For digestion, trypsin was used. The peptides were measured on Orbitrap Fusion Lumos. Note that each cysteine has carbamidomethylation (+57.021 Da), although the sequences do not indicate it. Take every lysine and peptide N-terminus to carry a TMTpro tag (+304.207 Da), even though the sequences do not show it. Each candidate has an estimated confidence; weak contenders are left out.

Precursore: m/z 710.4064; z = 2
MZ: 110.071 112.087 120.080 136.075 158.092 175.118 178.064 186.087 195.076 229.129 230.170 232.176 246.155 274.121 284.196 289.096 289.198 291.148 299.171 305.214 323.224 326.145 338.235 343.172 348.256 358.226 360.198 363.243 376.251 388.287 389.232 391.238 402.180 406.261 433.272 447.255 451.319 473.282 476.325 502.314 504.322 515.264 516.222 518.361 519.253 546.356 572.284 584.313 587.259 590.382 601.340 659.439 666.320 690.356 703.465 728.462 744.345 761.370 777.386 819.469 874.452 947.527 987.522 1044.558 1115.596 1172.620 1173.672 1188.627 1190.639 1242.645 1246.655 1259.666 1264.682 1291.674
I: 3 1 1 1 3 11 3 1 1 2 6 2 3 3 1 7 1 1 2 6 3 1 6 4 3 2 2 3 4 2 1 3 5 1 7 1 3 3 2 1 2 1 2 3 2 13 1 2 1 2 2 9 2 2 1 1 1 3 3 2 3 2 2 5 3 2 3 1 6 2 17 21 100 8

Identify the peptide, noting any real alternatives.
AGIICQLNAR 0.99

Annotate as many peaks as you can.
112.087: R-NH3 immonium; 158.092: y1-NH3; 175.118: y1; 229.129: y2-NH3; 246.155: y2; 284.196: int GII; 299.171: int LNA; 305.214: whole tag; 343.172: y3-NH3; 348.256: a1; 360.198: y3; 376.251: b1; 402.180: int ICQ; 433.272: b2; 473.282: y4; 515.264: int IICQ; 516.222: int CQLN; 518.361: a3; 546.356: b3; 584.313: y5-NH3; 601.340: y5; 659.439: b4; 744.345: y6-NH3; 761.370: y6; 819.469: b5; 874.452: y7; 947.527: b6; 1044.558: y9

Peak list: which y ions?
y1, y2, y3, y4, y5, y6, y7 and y9.

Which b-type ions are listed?
b1, b2, b3, b4, b5 and b6.

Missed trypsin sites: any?
No missed cleavages.